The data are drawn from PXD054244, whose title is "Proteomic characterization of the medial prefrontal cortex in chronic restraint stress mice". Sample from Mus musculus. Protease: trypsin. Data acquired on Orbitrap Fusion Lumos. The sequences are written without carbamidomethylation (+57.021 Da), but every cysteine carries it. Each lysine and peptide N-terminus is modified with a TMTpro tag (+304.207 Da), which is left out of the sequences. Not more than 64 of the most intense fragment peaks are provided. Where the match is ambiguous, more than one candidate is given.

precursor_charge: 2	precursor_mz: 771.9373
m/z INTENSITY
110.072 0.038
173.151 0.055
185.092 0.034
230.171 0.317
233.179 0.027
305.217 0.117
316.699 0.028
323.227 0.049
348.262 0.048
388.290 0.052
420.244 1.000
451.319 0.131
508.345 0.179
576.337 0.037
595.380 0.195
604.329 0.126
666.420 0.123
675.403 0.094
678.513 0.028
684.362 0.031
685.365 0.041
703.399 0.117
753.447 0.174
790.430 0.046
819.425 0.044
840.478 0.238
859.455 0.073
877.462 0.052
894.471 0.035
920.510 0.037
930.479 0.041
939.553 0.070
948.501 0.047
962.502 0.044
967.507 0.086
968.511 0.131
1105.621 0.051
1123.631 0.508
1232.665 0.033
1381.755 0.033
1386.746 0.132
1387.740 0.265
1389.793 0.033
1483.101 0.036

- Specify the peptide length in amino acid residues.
  10 amino acid residues.

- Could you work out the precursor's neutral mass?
  1541.860 Da, which is the difference m/z − 1.00728 multiplied by 2.

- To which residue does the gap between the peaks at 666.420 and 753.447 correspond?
  They sit 87.027 apart, and that matches serine (S) (residue mass 87.032).

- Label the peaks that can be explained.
  - 451.319: y1 +K
- 508.345: y2 +G
- 595.380: y3 +S
- 666.420: y4 +A
- 753.447: y5 +S
- 840.478: y6 +S
- 939.553: y7 +V
- 1123.631: y9 +PS
- 420.244: b1 +D
- 604.329: b3 +PS
- 703.399: b4 +V
- 790.430: b5 +S
- 877.462: b6 +S
- 948.501: b7 +A
- 1105.621: y9-H2O
- 859.455: b6-H2O
- 576.337: a3
- 675.403: a4
- 920.510: a7
- 185.092: int PS
- 305.217: tag ion

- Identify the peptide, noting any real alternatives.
  DPSVSSASGK (high)

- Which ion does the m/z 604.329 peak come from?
  m/z 604.329: b3, the first 3 residues (DPS), charge 1+.

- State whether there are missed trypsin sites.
  No, none.

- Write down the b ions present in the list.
  b1, b3, b4, b5, b6 and b7.

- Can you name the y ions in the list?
  y1, y2, y3, y4, y5, y6, y7 and y9.